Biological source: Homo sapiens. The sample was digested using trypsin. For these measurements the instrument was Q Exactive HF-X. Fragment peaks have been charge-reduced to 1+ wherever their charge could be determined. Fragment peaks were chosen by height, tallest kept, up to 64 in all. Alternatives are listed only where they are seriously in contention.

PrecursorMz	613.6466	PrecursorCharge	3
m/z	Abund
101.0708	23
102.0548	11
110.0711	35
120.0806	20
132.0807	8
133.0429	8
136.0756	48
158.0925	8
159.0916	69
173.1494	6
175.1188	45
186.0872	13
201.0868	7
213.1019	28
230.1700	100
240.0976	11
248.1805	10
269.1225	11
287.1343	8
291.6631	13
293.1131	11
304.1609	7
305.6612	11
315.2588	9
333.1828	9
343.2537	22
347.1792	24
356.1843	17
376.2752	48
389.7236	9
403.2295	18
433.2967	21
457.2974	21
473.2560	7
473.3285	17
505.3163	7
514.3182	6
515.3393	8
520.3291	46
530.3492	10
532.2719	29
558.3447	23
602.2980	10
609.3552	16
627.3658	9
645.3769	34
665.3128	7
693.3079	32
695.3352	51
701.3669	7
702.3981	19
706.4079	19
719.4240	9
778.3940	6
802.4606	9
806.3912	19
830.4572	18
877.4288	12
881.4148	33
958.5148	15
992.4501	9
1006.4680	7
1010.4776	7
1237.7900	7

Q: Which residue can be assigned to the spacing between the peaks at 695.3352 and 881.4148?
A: The gap equals 186.0796 and corresponds to tryptophan (W), which has a residue mass of 186.0793.

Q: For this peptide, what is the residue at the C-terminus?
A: R (arginine).

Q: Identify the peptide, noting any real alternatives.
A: [TMT6plex]-LNTSGQQWYEVER
Confidence: 99%
Runners-up: none

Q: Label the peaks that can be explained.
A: 101.0708: Q immonium | 102.0548: E immonium | 136.0756: Y immonium | 158.0925: y(1)-NH3 | 159.0916: W immonium | 175.1188: y(1) | 186.0872: int(GQ) | 230.1700: tag ion | 287.1343: y(2)-NH3 | 293.1131: int(YE) | 304.1609: y(2) | 315.2588: a(1) | 343.2537: b(1) | 403.2295: y(3) | 457.2974: b(2) | 530.3492: a(3) | 532.2719: y(4) | 558.3447: b(3) | 627.3658: b(4)-H2O | 645.3769: b(4) | 695.3352: y(5) | 702.3981: b(5) | 802.4606: a(6) | 830.4572: b(6) | 881.4148: y(6) | 958.5148: b(7) | 992.4501: y(7)-NH3

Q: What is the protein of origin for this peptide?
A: Copine-3 (CPNE3, O75131), residues 35 to 47.

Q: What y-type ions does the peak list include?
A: y1, y2, y3, y4, y5 and y6.

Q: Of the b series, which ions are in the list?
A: b1, b2, b3, b4, b5, b6 and b7.